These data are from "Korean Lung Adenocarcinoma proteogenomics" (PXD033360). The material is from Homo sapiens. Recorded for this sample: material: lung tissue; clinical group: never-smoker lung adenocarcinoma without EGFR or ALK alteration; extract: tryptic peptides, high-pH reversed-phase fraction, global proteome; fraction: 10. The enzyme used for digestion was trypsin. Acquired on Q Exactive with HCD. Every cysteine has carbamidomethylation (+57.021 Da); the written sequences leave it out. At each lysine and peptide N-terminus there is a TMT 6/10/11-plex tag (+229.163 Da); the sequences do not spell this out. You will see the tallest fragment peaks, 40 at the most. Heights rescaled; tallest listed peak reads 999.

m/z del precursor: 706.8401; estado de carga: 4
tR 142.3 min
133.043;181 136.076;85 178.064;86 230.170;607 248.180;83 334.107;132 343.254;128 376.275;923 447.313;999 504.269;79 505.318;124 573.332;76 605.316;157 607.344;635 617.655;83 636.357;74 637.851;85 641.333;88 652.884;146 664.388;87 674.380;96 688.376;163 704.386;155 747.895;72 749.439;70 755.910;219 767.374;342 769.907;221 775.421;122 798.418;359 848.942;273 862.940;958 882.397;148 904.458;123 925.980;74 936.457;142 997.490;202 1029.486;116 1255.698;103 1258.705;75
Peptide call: no confident match
Neutral mass: 2823.331 Da